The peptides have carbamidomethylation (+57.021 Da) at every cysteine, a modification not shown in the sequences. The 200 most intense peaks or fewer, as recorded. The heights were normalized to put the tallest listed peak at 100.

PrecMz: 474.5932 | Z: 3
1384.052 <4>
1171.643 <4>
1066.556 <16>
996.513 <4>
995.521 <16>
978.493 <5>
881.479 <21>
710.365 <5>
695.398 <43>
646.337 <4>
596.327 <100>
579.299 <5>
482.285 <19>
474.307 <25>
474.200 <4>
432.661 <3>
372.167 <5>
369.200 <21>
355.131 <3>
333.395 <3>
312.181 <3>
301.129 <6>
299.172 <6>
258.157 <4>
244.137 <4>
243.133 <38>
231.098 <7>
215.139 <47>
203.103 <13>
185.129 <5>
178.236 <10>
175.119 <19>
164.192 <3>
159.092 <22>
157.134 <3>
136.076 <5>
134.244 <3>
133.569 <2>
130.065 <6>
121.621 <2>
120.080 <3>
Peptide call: LEIANWVNLGHR
Match confidence: 99%
PTMs: none | Mass error: +0.2 ppm | Bonds covered: 10 of 11 | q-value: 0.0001 | Protein match: methenyltetrahydrofolate cyclohydrolase (LOC113503426, A0A7E5WKH7)
Annotated peaks: y5 596.33, a2 215.14, y6 695.40, b2 243.13, immonium W 159.09, y3 369.20, y7 881.48, y4 482.29, y1 175.12, y9 1066.56, y8 995.52, int(IAN) 299.17, int(NW) 301.13, y5-NH3 579.30, int(ANW) 372.17, y8-NH3 978.49, int(IA) 185.13, b2 iso1 244.14, y11-NH3++ 646.34, y2 312.18, int(IA-CO) 157.13

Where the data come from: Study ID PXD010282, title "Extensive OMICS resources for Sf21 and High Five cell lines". The study covers Spodoptera frugiperda and Trichoplusia ni. Proteolytic enzyme: trypsin. Processing: isotope clusters collapsed and converted to charge 1; other peaks left as measured.